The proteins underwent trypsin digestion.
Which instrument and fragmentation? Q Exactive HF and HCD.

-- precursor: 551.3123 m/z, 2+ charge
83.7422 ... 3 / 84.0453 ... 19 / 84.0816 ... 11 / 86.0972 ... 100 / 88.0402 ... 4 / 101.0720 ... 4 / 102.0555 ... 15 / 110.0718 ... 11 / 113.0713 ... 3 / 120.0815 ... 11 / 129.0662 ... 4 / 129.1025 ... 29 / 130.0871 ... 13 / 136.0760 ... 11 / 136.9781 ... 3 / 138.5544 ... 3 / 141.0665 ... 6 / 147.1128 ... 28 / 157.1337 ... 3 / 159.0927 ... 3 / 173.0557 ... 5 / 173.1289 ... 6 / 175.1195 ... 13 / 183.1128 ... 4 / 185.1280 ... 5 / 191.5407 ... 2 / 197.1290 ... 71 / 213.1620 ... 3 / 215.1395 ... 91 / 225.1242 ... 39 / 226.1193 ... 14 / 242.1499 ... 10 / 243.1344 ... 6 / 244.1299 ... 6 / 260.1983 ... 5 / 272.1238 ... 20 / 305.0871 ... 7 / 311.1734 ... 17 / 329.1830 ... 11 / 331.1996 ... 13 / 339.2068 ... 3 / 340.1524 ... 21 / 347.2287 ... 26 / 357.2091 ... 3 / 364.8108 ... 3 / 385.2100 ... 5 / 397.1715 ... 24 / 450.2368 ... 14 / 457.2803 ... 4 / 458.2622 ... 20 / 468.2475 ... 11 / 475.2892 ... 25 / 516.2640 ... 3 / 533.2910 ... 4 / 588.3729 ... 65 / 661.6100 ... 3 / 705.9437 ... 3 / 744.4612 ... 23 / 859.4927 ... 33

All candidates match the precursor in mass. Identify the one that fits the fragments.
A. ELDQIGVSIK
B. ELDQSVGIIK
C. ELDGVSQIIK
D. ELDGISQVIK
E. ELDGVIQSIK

Answer: E
Matched b and y ions: 6 for A, 5 for B, 6 for C, 5 for D and 8 for E.

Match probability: 99%
Explained peaks: immonium E-18 = 84.0453, immonium K-17 = 84.0816, immonium L/I = 86.0972, immonium D = 88.0402, immonium Q = 101.0720, a1 = 102.0555, y1-18 = 129.1025, y1-17 = 130.0871, y1 = 147.1128, int. DG = 173.0557, int. VI = 213.1620, a2 = 215.1395, b2-18 = 225.1242, int. IQ = 242.1499, b2 = 243.1344, y2 = 260.1983, int. DGV = 272.1238, int. IQS-18 = 311.1734, int. IQS = 329.1830, b3-18 = 340.1524, y3 = 347.2287, int. LDGV = 385.2100, b4-18 = 397.1715, y4-18 = 457.2803, y4-17 = 458.2622, y4 = 475.2892, y5 = 588.3729, y7 = 744.4612, y8 = 859.4927